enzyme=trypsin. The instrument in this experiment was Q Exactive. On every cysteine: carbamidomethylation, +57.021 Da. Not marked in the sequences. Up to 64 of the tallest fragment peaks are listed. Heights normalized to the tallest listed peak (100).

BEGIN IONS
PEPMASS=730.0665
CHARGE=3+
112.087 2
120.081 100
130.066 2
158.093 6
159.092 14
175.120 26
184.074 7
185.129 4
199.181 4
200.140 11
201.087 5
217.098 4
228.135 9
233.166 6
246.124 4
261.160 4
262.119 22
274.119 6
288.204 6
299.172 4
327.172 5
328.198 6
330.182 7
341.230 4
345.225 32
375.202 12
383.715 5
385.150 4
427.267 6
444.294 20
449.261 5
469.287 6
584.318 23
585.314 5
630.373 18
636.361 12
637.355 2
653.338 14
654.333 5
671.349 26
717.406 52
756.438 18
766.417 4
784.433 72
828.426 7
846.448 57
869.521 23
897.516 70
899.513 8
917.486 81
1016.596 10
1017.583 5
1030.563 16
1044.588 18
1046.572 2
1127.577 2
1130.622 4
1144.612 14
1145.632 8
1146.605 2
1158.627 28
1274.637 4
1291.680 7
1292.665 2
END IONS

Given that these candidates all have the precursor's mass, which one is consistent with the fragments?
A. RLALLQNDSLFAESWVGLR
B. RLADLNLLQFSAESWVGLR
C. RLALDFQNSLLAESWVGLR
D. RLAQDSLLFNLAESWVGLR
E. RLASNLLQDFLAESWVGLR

D, i.e. RLAQDSLLFNLAESWVGLR. Matched b and y fragment ions: 10 for A, 10 for B, 12 for C, 21 for D and 14 for E.

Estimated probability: 99%
Peak assignments: 112.09 -> immonium R-NH3; 120.08 -> immonium F; 158.09 -> y1-NH3; 159.09 -> immonium W; 175.12 -> y1; 185.13 -> int. LA; 200.14 -> int. NL-CO; 201.09 -> int. AE; 228.14 -> int. NL; 233.17 -> int. LF-CO; 246.12 -> int. SW-CO; 261.16 -> int. LF; 262.12 -> int. FN; 274.12 -> int. SW; 288.20 -> y2; 299.17 -> int. NLA; 327.17 -> b6-H2O²⁺; 328.20 -> y3-NH3; 341.23 -> b3; 345.23 -> y3; 375.20 -> int. LFN; 383.72 -> b7-H2O²⁺; 427.27 -> y4-NH3; 444.29 -> y4; 449.26 -> b8²⁺; 469.29 -> b4; 584.32 -> b5; 630.37 -> y5; 636.36 -> b11²⁺; 653.34 -> b6-H2O; 671.35 -> b6; 717.41 -> y6; 756.44 -> a7; 766.42 -> b7-H2O; 784.43 -> b7; 846.45 -> y7; 869.52 -> a8; 897.52 -> b8; 917.49 -> y8; 1016.60 -> a9; 1030.56 -> y9; 1044.59 -> b9; 1127.58 -> y10-NH3; 1144.61 -> y10; 1158.63 -> b10; 1291.68 -> y11